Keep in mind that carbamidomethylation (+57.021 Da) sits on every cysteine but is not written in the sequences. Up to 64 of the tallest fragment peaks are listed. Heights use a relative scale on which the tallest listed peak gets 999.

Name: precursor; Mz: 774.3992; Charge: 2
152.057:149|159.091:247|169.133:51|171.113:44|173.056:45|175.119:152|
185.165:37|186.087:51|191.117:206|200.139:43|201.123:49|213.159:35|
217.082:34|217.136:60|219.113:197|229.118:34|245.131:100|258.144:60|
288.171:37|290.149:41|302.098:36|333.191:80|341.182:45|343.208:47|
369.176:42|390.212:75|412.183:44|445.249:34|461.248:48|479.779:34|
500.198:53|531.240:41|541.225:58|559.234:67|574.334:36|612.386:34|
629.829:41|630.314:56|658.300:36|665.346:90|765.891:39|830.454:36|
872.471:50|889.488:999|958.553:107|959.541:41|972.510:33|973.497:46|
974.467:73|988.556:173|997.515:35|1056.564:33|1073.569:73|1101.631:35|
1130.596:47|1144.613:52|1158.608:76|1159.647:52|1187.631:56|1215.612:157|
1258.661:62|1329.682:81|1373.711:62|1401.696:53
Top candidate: AFANADLRDLAGWK - high, 99%
Mods: none | Theoretical neutral mass: 1546.7892 Da | Mass error: -3.5 ppm | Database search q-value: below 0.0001 | Protein's organism: Ruegeria pomeroyi | Measured neutral mass: 1546.784 Da | Order not fixed by the main ion series: A1-F2, L7-D9
Marked peaks:
152.057:149 "none"|159.091:247 "imm. W"|169.133:51 "none"|171.113:44 "none"|173.056:45 "none"|175.119:152 "none"|
185.165:37 "none"|186.087:51 "none"|191.117:206 "a2"|200.139:43 "none"|201.123:49 "none"|213.159:35 "none"|
217.082:34 "none"|217.136:60 "none"|219.113:197 "b2"|229.118:34 "none"|245.131:100 "none"|258.144:60 "none"|
288.171:37 "none"|290.149:41 "b3"|302.098:36 "none"|333.191:80 "y2"|341.182:45 "none"|343.208:47 "none"|
369.176:42 "none"|390.212:75 "y3"|412.183:44 "none"|445.249:34 "none"|461.248:48 "y4"|479.779:34 "y8++"|
500.198:53 "none"|531.240:41 "none"|541.225:58 "none"|559.234:67 "none"|574.334:36 "y5"|612.386:34 "none"|
629.829:41 "y11++"|630.314:56 "none"|658.300:36 "none"|665.346:90 "y12++"|765.891:39 "parent-NH3++"|830.454:36 "none"|
872.471:50 "none"|889.488:999 "none"|958.553:107 "y8"|959.541:41 "none"|972.510:33 "none"|973.497:46 "none"|
974.467:73 "b9"|988.556:173 "none"|997.515:35 "none"|1056.564:33 "y9-NH3"|1073.569:73 "y9"|1101.631:35 "none"|
1130.596:47 "a11"|1144.613:52 "y10"|1158.608:76 "b11"|1159.647:52 "none"|1187.631:56 "none"|1215.612:157 "b12"|
1258.661:62 "y11"|1329.682:81 "y12"|1373.711:62 "none"|1401.696:53 "b13"
Further peaks fit a co-eluting peptide: GDESGLVPTAGQFLR [z=2] - 173.056 [b2], 175.119 [y1], 302.098 [b3], 559.234 [b6], 658.300 [b7], 889.488 [y8], 988.556 [y9]

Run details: Species in the dataset: Alteromonas macleodii and Ruegeria pomeroyi DSS-3. Recorded for this sample: strain: DSS-3; material: cells; medium: glucose + acetate. For digestion, trypsin was used. MS instrument: Orbitrap Fusion.